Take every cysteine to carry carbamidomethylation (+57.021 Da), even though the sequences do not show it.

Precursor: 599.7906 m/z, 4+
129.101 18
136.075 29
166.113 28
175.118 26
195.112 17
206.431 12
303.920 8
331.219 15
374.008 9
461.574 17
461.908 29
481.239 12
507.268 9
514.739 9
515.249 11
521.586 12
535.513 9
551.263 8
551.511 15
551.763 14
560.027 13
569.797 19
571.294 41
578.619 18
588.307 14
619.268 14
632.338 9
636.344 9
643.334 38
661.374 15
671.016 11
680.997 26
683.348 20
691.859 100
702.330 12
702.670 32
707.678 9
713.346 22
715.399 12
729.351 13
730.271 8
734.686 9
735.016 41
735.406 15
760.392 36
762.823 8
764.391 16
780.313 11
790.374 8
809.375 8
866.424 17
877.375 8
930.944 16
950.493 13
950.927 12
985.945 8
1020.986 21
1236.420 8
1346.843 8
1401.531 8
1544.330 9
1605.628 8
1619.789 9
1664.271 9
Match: PPPPM[Oxidation]EPDHPFYSNISKDRR (very strong, 99%)
Chemical formula: C106H158N30O32S
Calculated monoisotopic mass: 2395.1379 Da
Precursor error: -1.9 ppm
Intensity explained: 46%
Bond coverage: 11 of 19
Observed mass: 2395.133 Da
Peak identities: 691.859 [y11²⁺]; 643.334 [y10²⁺]; 760.392 [y12²⁺]; 136.075 [immonium Y]; 461.908 [y11³⁺ M+1]; 166.113 [y2²⁺]; 175.118 [y1]; 683.348 [y11-NH3²⁺]; 569.797 [y9²⁺]; 461.574 [y11³⁺]; 866.424 [y14²⁺]; 195.112 [b2]; 930.944 [y15²⁺]; 331.219 [y2]; 661.374 [y5]; 551.511 [y18⁴⁺ M+1]; 551.763 [y18⁴⁺ M+2]; 702.330 [y17³⁺]; 734.686 [y18³⁺]; 507.268 [y12³⁺]; 877.375 [b8]; 551.263 [y18⁴⁺]

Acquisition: Taxonomy: Homo sapiens. Experimental condition: clinical group: histologically normal; time: fetal; material: testis; extract: basic reversed-phase peptide fractionation; method: basic reversed-phase fractionation, LTQ Orbitrap Elite; fraction: 04. Fragmented using HCD.